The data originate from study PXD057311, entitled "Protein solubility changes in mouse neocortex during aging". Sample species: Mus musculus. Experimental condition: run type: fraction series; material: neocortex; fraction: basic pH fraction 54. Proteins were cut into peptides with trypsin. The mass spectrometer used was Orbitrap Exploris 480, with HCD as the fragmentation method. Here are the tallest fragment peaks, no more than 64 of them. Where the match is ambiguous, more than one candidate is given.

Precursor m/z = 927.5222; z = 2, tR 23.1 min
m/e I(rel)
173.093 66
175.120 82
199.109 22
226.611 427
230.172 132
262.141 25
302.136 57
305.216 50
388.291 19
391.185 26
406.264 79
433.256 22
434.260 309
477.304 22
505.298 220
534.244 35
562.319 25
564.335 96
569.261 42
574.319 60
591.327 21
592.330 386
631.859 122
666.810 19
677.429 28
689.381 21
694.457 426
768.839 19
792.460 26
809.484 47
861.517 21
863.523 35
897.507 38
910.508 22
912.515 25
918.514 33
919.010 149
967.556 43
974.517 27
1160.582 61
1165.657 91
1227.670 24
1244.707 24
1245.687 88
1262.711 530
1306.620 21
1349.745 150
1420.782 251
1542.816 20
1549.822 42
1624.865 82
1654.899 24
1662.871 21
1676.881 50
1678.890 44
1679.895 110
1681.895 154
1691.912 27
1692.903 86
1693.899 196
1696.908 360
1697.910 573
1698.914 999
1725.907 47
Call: (tmtpro)-EASPPTSADK(tmtpro)SR
Certainty: 99%
Matched intensity: 47%
Cleavages seen: 9 of 11
Protein: Microtubule-associated protein 2 (Map2, P20357)
Residues: 936-947
Taxon: Mus musculus
Neutral mass: 1853.030 Da
Residues the ladder does not order: P5-T6, K10-S11
Labelled peaks: y1 (175.120), internal PT (199.109), tag ion (305.216), a1 (406.264), b1 (434.260), a2 (477.304), b2 (505.298), a3 (564.335), internal PPTSAD (569.261), b3-H2O (574.319), b3 (592.330), y9++ (631.859), y3-NH3 (677.429), b4 (689.381), y3 (694.457), y4-NH3 (792.460), y4 (809.484), prec-H2O++ (918.514), prec-NH3++ (919.010), y6 (967.556), b7 (974.517), b9 (1160.582), y8 (1165.657), y9-H2O (1244.707), y9-NH3 (1245.687), y9 (1262.711), y10 (1349.745), y11 (1420.782)